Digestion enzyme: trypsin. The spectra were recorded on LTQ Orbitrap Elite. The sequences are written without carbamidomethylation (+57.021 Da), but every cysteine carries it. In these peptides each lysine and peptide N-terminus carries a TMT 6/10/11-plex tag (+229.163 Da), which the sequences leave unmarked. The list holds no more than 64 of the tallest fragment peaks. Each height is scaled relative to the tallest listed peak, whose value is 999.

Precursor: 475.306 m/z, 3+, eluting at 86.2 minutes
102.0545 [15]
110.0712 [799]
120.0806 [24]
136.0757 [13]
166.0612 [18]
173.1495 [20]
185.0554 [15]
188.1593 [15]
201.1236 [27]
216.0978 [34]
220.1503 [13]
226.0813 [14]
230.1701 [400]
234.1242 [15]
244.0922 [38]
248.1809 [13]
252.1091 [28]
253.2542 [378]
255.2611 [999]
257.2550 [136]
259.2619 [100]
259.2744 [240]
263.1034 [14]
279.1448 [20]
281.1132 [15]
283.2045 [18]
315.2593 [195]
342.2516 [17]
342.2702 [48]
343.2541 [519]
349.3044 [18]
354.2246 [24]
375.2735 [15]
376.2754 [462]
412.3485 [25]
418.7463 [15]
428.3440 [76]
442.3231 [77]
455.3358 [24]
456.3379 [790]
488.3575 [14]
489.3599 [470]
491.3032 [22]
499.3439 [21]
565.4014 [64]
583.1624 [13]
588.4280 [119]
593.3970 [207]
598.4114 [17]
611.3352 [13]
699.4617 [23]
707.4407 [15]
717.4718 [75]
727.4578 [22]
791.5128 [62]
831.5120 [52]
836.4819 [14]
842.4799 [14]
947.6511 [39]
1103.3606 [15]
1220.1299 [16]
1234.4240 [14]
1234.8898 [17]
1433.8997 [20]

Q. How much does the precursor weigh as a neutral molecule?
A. Using (m/z − 1.00728) × 3, the mass is 1422.896 Da.

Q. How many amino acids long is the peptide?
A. 8 residues in total.

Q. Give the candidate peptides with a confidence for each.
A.
* ILHNEVLK [99%]

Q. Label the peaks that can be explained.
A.
immonium E 102.0545
immonium H 110.0712
internal-NE-CO 216.0978
internal-NE-H2O 226.0813
cleaved tag 230.1701
internal-NE 244.0922
internal-HN 252.1091
a1 315.2593
b1 343.2541
b4++ 354.2246
y1 376.2754
b5++ 418.7463
a2 428.3440
b2 456.3379
y2 489.3599
a3 565.4014
y3 588.4280
b3 593.3970
y4-H2O 699.4617
b4 707.4407
y4 717.4718
y5 831.5120
b5 836.4819

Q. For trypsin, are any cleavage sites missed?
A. There are none.

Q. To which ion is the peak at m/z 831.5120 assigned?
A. m/z 831.5120 is labelled y5, which refers to the last 5 residues (NEVLK), charge 1+.

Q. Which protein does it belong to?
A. WSC domain-containing protein (MGAL_10B078032, A0A8B6CJD5), residues 359 to 366 (not unique: other genes encoding it, 2).